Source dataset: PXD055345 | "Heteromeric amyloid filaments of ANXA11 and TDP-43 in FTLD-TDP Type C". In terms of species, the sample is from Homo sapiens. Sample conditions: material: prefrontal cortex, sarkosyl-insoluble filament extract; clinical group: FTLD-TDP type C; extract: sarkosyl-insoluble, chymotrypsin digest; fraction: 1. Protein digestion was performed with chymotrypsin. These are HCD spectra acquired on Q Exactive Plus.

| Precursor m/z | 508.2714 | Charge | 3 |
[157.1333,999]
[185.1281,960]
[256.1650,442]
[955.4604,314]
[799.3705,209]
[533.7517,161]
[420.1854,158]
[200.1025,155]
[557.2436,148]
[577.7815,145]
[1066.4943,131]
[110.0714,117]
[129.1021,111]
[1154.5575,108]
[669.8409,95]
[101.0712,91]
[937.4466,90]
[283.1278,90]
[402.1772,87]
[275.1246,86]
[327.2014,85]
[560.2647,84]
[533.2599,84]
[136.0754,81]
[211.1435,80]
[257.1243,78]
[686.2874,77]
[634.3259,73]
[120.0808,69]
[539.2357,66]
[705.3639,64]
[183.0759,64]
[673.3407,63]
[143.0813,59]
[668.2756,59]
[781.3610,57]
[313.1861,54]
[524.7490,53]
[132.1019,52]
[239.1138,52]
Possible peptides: {"LAALAQGVLEHHTY": "99%"}
Modifications: none | Chemical formula: C69H107N19O20 | Mass error: -1.1 ppm | Explained intensity: 90% | Backbone bonds with an ion: 10 of 13 | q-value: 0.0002 | From protein: GPI-anchor transamidase component GPAA1 (GPAA1, O43292) | Measured neutral mass: 1521.792 Da | Order not shown by the fragments: A5-Q6, G7-V8, T13-Y14
Fragment ions:
283.13	y2
420.19	y3
557.24	y4
686.29	y5
799.37	y6
955.46	y8
1154.56	y10
577.78	y10++
634.33	y11++
669.84	y12++
705.36	y13++
185.13	b2
256.17	b3
402.18	y3-H2O
539.24	y4-H2O
668.28	y5-H2O
781.36	y6-H2O
937.45	y8-H2O
1066.49	y9-NH3
533.26	y9-H2O++
533.75	y9-NH3++
157.13	a2
143.08	int. AA
200.10	int. AQ
239.11	int. HT
257.12	int. AQG
275.12	int. HH
313.19	int. LAQ
327.20	int. AALA
101.07	imm. Q
110.07	imm. H
136.08	imm. Y